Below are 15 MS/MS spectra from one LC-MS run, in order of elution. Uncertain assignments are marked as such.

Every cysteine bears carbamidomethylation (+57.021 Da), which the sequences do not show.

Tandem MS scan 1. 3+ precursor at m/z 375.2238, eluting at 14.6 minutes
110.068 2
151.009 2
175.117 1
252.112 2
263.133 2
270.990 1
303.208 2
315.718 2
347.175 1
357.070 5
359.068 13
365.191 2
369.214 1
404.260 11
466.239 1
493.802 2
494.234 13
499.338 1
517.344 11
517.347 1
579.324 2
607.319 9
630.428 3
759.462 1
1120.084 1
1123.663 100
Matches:
  HNLEILTKR [confident]
Peak identities:
175.12  y1 +R
303.21  y2 +K
404.26  y3 +T
517.35  y4 +L
630.43  y5 +I
315.72  y5^2
759.46  y6 +E
493.80  y8^2 +NL
252.11  b2 +HN
365.19  b3 +L
494.23  b4 +E
607.32  b5 +I
499.34  y4-18
466.24  a4
579.32  a5
369.21  precursor-18^3

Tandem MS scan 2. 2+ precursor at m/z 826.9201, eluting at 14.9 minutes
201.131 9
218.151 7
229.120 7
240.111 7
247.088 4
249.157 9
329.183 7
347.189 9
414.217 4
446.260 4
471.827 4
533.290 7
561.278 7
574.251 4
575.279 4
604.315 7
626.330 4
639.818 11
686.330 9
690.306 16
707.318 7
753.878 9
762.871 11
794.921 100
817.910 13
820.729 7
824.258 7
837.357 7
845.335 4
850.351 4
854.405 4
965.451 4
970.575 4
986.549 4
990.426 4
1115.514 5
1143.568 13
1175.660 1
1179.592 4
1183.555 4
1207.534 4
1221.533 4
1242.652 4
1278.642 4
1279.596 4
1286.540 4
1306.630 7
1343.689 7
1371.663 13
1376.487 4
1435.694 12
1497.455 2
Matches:
  RQEFEM[+15.9949]KIEVEAK [confident]
Organism: Bos taurus
Peak identities:
218.15  y2 +AK
347.19  y3 +E
446.26  y4 +V
414.22  b3 +RQE
561.28  b4 +F
837.36  b6 +EM[+15.9949]
965.45  b7 +K
1306.63  b10 +IEV
1435.69  b11 +E
753.88  b12^2 +A
329.18  y3-18
1242.65  b10-64
794.92  precursor-64^2
817.91  precursor-18^2

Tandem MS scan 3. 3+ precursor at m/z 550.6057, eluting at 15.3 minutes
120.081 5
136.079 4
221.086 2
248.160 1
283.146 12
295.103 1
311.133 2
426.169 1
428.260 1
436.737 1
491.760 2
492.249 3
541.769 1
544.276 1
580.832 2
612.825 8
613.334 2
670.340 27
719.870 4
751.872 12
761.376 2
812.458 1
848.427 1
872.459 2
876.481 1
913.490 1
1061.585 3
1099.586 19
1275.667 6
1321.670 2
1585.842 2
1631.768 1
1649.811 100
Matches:
  FYDYGKDRIPM[+15.9949]TK [confident]
Peak identities:
248.16  y2 +TK
492.25  y4 +PM[+15.9949]
1061.59  y9
612.83  y10^2 +Y
670.34  y11^2 +D
751.87  y12^2 +Y
426.17  b3 +FYD
1275.67  y11-64
1321.67  y11-18
719.87  y12-64^2
283.15  a2
1649.81  precursor
120.08  imm(F)

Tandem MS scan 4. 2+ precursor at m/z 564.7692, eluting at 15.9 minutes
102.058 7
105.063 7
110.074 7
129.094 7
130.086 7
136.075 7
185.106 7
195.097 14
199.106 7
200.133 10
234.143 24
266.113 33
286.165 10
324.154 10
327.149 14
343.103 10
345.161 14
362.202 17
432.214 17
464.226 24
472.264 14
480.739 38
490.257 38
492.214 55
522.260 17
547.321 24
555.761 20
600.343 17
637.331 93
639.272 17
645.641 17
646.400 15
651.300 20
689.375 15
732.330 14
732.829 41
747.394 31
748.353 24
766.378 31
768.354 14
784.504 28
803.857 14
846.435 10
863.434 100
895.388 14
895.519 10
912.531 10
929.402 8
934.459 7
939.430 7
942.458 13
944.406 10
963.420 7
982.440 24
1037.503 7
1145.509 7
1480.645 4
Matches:
  [-17.0265]-QGPPEFQQSK [confident]
Peak identities:
234.14  y2 +SK
362.20  y3 +Q
490.26  y4 +Q
637.33  y5 +F
766.38  y6 +E
863.43  y7 +P
432.21  y7^2
480.74  y8^2 +P
266.11  b3 +[-17.0265]-QGP
492.21  b5 +PE
639.27  b6 +F
895.39  b8 +QQ
982.44  b9 +S
130.09  y1-17
748.35  y6-18
942.46  y8-18
345.16  b4-18
555.76  precursor-18^2
324.15  PPE internal

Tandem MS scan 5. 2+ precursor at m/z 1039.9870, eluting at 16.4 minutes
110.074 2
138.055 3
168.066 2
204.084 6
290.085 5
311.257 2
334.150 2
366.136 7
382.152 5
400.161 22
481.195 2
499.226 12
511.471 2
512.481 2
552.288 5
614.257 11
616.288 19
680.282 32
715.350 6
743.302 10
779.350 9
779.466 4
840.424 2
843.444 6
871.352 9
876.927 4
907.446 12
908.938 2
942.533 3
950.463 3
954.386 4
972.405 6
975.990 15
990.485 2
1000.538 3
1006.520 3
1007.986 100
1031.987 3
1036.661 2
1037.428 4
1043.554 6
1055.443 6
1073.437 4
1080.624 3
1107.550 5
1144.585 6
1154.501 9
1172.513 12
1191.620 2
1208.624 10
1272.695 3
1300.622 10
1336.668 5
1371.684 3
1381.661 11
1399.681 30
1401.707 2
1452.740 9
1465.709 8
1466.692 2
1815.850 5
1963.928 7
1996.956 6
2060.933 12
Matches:
  DFHVDEQTTVKVPM[+15.9949]M[+15.9949]NR [confident]
Organism: Bos taurus
Peak identities:
680.28  y5
779.35  y6 +V
907.45  y7 +K
1006.52  y8 +V
1107.55  y9 +T
1208.62  y10 +T
1336.67  y11 +Q
1465.71  y12 +E
840.42  y14^2 +VD
908.94  y15^2 +H
1963.93  y16 +F
400.16  b3 +DFH
499.23  b4 +V
614.26  b5 +D
743.30  b6 +E
871.35  b7 +Q
972.41  b8 +T
1073.44  b9 +T
1172.51  b10 +V
1300.62  b11 +K
1399.68  b12 +V
616.29  y5-64
715.35  y6-64
843.44  y7-64
1401.71  y12-64
382.15  b3-18
954.39  b8-18
1055.44  b9-18
1154.50  b10-18
1381.66  b12-18
1371.68  a12
1007.99  precursor-64^2
110.07  imm(H)

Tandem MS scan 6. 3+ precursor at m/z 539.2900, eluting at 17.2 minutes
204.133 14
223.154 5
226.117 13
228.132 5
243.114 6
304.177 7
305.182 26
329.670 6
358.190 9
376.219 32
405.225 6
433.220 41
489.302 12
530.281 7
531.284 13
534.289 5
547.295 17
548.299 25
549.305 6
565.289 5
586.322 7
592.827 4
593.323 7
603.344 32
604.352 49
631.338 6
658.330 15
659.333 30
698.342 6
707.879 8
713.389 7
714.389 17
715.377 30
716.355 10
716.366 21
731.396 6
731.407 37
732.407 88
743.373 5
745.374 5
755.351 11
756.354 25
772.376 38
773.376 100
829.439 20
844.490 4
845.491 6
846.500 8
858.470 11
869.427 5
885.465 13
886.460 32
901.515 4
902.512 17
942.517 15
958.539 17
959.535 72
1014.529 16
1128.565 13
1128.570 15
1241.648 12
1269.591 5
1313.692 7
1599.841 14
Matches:
  RFEPQGGLQNIATGK [confident]
Peak identities:
204.13  y2 +GK
305.18  y3 +T
376.22  y4 +A
489.30  y5 +I
603.34  y6 +N
731.41  y7 +Q
844.49  y8 +L
901.52  y9 +G
958.54  y10 +G
304.18  b2 +RF
433.22  b3 +E
530.28  b4 +P
658.33  b5 +Q
329.67  b5^2
772.38  b7 +GG
885.47  b8 +L
586.32  y6-17
713.39  y7-18
714.39  y7-17
755.35  b7-17
405.23  a3

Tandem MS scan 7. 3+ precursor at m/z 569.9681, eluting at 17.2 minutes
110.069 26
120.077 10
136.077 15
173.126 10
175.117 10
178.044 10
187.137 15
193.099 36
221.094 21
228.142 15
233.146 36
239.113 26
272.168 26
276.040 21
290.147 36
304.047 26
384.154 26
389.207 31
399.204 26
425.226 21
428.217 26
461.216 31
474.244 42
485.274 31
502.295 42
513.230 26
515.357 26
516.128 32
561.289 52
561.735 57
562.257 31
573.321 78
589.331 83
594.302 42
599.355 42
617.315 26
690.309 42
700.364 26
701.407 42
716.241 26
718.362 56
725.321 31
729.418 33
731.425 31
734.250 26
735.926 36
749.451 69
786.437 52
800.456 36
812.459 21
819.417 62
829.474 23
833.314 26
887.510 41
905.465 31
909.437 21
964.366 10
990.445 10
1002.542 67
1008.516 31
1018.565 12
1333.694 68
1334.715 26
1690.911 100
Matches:
  KTLGTVMSSIQTGNDR [probable]
Peak identities:
175.12  y1 +R
290.15  y2 +D
461.22  y4 +GN
562.26  y5 +T
690.31  y6 +Q
731.43  b7
905.47  b9 +SS
1018.57  b10 +I

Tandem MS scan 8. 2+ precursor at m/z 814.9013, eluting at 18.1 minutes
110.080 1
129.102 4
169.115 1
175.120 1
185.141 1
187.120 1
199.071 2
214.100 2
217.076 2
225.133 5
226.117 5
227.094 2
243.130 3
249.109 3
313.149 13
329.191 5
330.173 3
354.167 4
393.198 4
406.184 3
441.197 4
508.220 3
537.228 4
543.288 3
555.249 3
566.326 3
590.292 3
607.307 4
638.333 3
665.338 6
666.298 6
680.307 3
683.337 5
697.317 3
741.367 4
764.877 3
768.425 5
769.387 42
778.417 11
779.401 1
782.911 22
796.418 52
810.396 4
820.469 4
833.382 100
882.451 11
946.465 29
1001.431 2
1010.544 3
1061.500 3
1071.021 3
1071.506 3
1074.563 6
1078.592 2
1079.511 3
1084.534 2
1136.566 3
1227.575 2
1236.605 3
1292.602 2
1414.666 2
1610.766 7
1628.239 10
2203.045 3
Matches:
  [-17.0265]-QLESNKIPEVDM[+15.9949]AR [confident]
Peak identities:
175.12  y1 +R
393.20  y3 +M[+15.9949]A
508.22  y4 +D
833.38  y7 +PEV
946.47  y8 +I
1074.56  y9 +K
638.33  y11^2 +SN
354.17  b3 +[-17.0265]-QLE
441.20  b4 +S
555.25  b5 +N
683.34  b6 +K
796.42  b7 +I
1236.61  b11
329.19  y3-64
543.29  y5-64
769.39  y7-64
537.23  b5-18
665.34  b6-18
666.30  b6-17
778.42  b7-18
779.40  b7-17
768.43  a7

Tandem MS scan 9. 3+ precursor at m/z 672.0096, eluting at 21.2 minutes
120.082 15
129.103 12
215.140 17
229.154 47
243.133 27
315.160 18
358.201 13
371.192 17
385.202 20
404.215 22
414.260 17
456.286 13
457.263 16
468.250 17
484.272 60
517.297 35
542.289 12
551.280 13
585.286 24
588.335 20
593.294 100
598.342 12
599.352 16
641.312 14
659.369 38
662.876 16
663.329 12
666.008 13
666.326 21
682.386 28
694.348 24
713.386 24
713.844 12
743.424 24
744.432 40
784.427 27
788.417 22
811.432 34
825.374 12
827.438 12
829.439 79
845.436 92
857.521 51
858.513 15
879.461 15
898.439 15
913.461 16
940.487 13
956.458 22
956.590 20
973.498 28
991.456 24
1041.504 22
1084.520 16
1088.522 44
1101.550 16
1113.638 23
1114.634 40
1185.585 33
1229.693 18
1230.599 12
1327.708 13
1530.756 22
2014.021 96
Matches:
  LEGAIAQAEQQGEAALTDAK [possible]
Peak identities:
666.33  y13^2
1530.76  y15 +AQ
243.13  b2 +LE
371.19  b4 +GA
484.27  b5 +I
129.10  y1-18
315.16  y3-18
215.14  a2
666.01  precursor-18^3

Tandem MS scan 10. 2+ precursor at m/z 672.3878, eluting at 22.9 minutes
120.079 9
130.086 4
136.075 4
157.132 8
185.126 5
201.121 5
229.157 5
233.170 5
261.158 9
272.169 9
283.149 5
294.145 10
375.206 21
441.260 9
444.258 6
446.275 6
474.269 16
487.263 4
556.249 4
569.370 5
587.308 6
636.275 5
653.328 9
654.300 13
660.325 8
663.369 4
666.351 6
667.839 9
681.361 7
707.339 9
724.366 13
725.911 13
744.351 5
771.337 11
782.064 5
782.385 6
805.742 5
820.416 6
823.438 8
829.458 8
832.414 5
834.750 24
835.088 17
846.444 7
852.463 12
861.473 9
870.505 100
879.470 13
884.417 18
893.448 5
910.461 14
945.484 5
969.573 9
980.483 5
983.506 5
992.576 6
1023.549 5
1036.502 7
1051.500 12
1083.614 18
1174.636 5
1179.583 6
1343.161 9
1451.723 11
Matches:
  IFNVPSTLSLPR [probable]
Peak identities:
272.17  y2 +PR
870.51  y8
969.57  y9 +V
1083.61  y10 +N
261.16  b2 +IF
375.21  b3 +N
474.27  b4 +V
446.28  a4
120.08  imm(F)

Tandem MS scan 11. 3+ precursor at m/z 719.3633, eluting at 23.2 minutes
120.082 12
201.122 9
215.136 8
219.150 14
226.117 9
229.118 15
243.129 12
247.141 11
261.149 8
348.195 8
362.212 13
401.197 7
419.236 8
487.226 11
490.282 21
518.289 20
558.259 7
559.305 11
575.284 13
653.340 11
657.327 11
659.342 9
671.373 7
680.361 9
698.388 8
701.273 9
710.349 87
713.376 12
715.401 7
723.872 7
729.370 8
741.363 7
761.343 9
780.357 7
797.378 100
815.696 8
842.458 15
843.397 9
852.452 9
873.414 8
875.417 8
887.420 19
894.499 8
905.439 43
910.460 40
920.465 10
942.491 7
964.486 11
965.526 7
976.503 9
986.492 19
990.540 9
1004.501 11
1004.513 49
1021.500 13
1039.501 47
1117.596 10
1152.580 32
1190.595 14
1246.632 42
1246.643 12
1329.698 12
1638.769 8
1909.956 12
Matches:
  VFTGISGENVLELSGYQTNK [probable]
Peak identities:
710.35  y6
797.38  y7 +S
910.46  y8 +L
1039.50  y9 +E
1152.58  y10 +L
1638.77  y15
1909.96  y18 +TGI
247.14  b2 +VF
348.20  b3 +T
518.29  b5 +GI
905.44  b9
1004.50  b10 +V
1117.60  b11 +L
1246.63  b12 +E
780.36  y7-17
1021.50  y9-18
887.42  b9-18
986.49  b10-18
219.15  a2
976.50  a10
713.38  precursor-18^3
201.12  IS internal
120.08  imm(F)

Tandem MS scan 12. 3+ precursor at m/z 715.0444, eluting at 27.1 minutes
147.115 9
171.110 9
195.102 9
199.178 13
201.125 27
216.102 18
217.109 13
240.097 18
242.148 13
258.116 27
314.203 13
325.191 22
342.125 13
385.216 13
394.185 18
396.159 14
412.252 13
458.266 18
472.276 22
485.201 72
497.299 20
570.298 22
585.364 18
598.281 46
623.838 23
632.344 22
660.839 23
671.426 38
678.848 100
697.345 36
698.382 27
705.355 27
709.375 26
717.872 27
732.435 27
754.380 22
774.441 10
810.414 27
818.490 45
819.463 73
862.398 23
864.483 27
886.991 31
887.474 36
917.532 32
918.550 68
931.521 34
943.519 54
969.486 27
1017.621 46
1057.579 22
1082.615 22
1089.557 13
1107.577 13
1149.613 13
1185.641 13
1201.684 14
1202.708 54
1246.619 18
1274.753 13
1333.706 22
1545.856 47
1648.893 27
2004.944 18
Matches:
  [-17.0265]-QASSGAIVLSPAM[+15.9949]QAFISLPR [probable]
Peak identities:
585.36  y5
732.44  y6 +F
931.52  y8 +QA
1149.61  y10 +AM[+15.9949]
623.84  y11^2 +P
1333.71  y12 +S
1545.86  y14 +VL
485.20  b6
598.28  b7 +I
697.35  b8 +V
396.16  b5-18
709.38  precursor-17^3
242.15  GAI internal

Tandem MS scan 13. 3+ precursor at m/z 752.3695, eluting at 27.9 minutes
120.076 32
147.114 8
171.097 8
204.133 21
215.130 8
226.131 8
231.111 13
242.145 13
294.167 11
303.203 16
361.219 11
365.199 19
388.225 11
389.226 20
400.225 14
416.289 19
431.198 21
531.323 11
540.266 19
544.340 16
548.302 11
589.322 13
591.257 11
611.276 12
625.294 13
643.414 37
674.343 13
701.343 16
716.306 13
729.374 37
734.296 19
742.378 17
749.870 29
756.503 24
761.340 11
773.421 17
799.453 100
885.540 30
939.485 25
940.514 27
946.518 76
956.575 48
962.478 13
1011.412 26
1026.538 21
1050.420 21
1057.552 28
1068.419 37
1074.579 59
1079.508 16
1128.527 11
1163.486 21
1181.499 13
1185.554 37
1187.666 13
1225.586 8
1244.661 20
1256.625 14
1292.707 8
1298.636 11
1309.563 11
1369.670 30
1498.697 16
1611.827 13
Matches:
  EAFTDADNFGIQFPLDLDVK [probable]
Peak identities:
147.11  y1 +K
589.32  y5
799.45  y7 +PL
400.23  y7^2
946.52  y8 +F
1074.58  y9 +Q
1187.67  y10 +I
1011.41  b9
1068.42  b10 +G
1181.50  b11 +I
1309.56  b12 +Q
1057.55  y9-17
431.20  b4-18
1050.42  b10-18
1163.49  b11-18

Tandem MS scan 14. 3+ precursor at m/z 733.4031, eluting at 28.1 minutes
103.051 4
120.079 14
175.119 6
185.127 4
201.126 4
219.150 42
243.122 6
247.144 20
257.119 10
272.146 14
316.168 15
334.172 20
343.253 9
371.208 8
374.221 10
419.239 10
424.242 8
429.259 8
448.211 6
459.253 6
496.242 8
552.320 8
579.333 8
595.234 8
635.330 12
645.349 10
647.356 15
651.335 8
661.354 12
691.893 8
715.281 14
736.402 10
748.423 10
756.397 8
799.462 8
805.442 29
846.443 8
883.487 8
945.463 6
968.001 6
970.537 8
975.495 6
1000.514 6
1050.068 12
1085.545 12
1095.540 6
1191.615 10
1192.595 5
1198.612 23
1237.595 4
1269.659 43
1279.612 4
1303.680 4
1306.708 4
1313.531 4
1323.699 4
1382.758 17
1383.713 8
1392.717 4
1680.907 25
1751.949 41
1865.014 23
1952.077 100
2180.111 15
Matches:
  VFSLAANLIAIDSHVLCGAVK [confident]
Peak identities:
647.36  y6
883.49  y8 +HV
1085.55  y10 +DS
1198.61  y11 +I
1269.66  y12 +A
635.33  y12^2
1382.76  y13 +I
748.42  y14^2 +L
805.44  y15^2 +N
1680.91  y16 +A
1751.95  y17 +A
1865.01  y18 +L
1952.08  y19 +S
1050.07  y20^2 +F
247.14  b2 +VF
334.17  b3 +S
316.17  b3-18
968.00  b19-18^2
219.15  a2
185.13  LA internal
120.08  imm(F)

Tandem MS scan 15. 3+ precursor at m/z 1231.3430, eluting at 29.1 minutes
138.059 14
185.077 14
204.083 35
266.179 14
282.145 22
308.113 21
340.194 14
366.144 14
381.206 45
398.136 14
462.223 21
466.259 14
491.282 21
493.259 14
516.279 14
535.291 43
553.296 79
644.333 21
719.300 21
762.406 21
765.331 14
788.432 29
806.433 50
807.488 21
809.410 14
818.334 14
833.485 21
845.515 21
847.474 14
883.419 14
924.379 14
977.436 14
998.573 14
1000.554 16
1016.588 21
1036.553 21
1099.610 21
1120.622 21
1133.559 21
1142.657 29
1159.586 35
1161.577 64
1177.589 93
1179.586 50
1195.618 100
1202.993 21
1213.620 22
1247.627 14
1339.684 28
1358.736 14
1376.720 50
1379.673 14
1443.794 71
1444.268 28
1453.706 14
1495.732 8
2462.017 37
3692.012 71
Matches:
  SPPVATPGVPLPALVSFSAGLTQKPFPSDGGVVLFNK [possible]
Peak identities:
833.49  y8
1376.72  y13
1443.79  y28^2
282.15  b3 +SPP
381.21  b4 +V
553.30  b6 +AT
806.43  b9 +PGV
1016.59  b11 +PL
535.29  b6-18
788.43  b9-18
998.57  b11-18
3692.01  precursor

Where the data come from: The protease here was trypsin. Instrument: TripleTOF 5600.